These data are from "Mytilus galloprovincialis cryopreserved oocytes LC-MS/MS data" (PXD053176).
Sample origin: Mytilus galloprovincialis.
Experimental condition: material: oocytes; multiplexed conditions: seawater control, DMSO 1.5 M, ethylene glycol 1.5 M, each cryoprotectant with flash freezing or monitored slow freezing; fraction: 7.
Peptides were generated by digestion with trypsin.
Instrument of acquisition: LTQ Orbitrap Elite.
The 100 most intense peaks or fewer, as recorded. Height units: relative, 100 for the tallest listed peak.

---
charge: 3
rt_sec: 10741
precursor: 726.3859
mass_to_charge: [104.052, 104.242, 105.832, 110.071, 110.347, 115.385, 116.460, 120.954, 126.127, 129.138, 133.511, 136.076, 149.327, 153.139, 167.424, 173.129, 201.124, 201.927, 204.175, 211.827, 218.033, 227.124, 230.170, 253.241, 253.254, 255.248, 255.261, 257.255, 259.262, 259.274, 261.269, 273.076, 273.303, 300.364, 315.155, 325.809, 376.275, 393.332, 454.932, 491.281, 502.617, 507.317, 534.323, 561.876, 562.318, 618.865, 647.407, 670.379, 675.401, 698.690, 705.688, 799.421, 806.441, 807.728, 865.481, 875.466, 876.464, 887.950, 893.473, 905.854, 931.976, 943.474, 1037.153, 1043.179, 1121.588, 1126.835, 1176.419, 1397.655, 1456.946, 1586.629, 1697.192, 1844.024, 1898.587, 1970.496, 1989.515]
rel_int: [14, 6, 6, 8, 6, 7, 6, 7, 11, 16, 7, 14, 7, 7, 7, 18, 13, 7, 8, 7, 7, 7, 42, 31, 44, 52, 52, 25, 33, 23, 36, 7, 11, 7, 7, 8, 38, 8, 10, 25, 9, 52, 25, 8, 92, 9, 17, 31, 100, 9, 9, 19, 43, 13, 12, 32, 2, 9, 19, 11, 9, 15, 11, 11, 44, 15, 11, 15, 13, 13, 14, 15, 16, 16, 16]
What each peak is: 376.275 (y1 +K(+229.16)) | 507.317 (y2 +M) | 670.379 (y3 +Y) | 799.421 (y4 +E) | 943.474 (y6 +GS) | 491.281 (b2 +(+229.16)-FN) | 562.318 (b3 +A) | 675.401 (b4 +L) | 806.441 (b5 +M) | 893.473 (b6 +S) | 1121.588 (b8 +ID) | 875.466 (b6-H2O) | 534.323 (a3) | 647.407 (a4) | 865.481 (a6) | 173.129 (internal SI-CO) | 201.124 (internal SI) | 104.052 (Imm-M) | 136.076 (Imm-Y) | 230.170 (tag ion) | 126.127 (reporter ion) | 129.138 (reporter ion) | 876.464 (b6-H2O M+1)
Match: (+229.16)-FNALMSIDLGSEYMK(+229.16)
Est. probability: 99%
Modified residues: a TMT 6/10/11-plex tag on the N-terminus and a TMT 6/10/11-plex tag on K15
Formula: C92[13C]8H159N19[15N]2O28S2
Calculated mass: 2176.1314 Da
Precursor mass error: +2.1 ppm
Bond coverage: 11 of 14
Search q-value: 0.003
Protein: Hypoxia up-regulated protein 1 (MGAL_10B092176A, A0A8B6D4X4)
Protein positions: 22-36
Organism: Mytilus galloprovincialis
Observed mass: 2176.136 Da
Residues the ladder does not order: F1-N2, I7-D8, G10-S11